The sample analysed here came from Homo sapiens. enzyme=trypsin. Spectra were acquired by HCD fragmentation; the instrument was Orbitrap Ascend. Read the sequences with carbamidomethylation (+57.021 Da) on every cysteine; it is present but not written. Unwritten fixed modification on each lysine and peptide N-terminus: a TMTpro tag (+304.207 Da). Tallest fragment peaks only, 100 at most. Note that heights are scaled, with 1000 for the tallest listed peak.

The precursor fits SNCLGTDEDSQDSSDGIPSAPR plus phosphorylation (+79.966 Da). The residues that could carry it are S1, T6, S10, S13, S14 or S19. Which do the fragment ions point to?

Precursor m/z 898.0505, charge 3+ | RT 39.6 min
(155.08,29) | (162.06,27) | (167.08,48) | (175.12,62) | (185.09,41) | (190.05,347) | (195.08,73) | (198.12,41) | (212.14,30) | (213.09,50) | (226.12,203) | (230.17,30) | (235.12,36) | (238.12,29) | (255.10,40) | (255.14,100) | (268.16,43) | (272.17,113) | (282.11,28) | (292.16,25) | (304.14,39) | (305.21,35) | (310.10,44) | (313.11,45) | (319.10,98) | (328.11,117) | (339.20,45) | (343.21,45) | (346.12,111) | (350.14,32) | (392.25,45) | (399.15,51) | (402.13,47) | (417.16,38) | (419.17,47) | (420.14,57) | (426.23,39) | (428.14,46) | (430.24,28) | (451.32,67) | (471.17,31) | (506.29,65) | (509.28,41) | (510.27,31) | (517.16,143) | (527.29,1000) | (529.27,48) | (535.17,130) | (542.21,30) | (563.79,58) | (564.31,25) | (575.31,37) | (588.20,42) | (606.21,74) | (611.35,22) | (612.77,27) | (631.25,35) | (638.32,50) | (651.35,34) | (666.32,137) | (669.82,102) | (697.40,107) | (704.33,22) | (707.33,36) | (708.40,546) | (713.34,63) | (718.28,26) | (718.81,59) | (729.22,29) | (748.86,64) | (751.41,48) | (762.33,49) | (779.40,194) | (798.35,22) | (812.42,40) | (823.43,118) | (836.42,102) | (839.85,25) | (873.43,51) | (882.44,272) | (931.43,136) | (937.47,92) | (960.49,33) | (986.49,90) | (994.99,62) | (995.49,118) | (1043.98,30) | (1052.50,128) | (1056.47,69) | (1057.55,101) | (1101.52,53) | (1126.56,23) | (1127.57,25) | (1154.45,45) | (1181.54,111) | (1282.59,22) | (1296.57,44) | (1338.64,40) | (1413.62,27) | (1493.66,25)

Site: S10. Peptide: SNCLGTDEDS(ph)QDSSDGIPSAPR. The ions y10 at 986.49 and y11 at 1101.52 fit S10 and not S13. Placement on S10 fits b6 at 937.47, b7 at 1052.50 and b8 at 1181.54; placement on T6 does not. Placement on S10 fits y10 at 986.49 and y11 at 1101.52; placement on S14 does not.

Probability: 99%
Ions assigned:
- y1 +R, 175.12
- y2 +P, 272.17
- y3 +A, 343.21
- y4 +S, 430.24
- y5 +P, 527.29
- y7 +GI, 697.40
- y8 +D, 812.42
- y10 +SS, 986.49
- y11 +D, 1101.52
- b1 +S, 392.25
- b2 +N, 506.29
- b3 +C, 666.32
- b4 +L, 779.40
- b5 +G, 836.42
- b6 +T, 937.47
- b7 +D, 1052.50
- b8 +E, 1181.54
- b9 +D, 1296.57
- y2-NH3, 255.14
- y5-H2O, 509.28
- y5-NH3, 510.27
- y9-NH3, 882.44
- y14-H3PO4, 1413.62
- b11-H3PO4, 1493.66
- a3, 638.32
- a4, 751.41
- int GIP, 268.16
- int TDE-H2O, 328.11
- int TDE, 346.12
- whole tag, 305.21